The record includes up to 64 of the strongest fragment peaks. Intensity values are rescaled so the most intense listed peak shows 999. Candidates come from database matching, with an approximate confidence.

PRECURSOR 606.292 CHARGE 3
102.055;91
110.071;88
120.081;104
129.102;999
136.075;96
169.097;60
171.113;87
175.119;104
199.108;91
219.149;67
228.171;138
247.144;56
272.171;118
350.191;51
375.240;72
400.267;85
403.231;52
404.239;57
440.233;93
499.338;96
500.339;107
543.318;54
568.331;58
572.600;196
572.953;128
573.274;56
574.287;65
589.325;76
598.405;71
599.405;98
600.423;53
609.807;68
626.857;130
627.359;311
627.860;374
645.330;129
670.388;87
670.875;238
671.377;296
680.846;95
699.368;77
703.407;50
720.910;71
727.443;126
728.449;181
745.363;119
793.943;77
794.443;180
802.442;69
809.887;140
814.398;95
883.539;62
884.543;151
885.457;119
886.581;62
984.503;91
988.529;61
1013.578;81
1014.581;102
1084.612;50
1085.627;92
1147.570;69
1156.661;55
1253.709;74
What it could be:
- TPEEAAAYVADMKQHR - high
Modified residues: none; Theoretical neutral mass: 1815.8574 Da; Bond coverage: 12 of 15; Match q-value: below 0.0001; Protein match: assimilatory sulfite reductase (NADPH) (Amuc_0631, B2UPJ1); Position in protein: 354-369; Species: Akkermansia muciniphila; Stretches of unproven order: T1-P2, V9-A10, Q14-H15
Peak assignments: 809.887 is y14^2, 645.330 is y11^2, 745.363 is y13^2, 175.119 is y1, 136.075 is Imm-Y, 814.398 is y6, 680.846 is y12^2, 440.233 is y3, 199.108 is b2, 984.503 is y8, 102.055 is Imm-E, 110.071 is Imm-H, 171.113 is a2, 699.368 is y5, 1147.570 is y9, 609.807 is y10^2, 574.287 is y9^2, 568.331 is y4, 350.191 is y5^2

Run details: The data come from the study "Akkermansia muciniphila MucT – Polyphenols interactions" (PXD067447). The material is from Akkermansia muciniphila ATCC BAA-835. Conditions of this sample: strain: MucT (ATCC BAA-835); material: cells; medium: basal medium; treatment: vehicle control; time: 12 h. The digestion used trypsin. Acquisition: HCD on Orbitrap Exploris 480.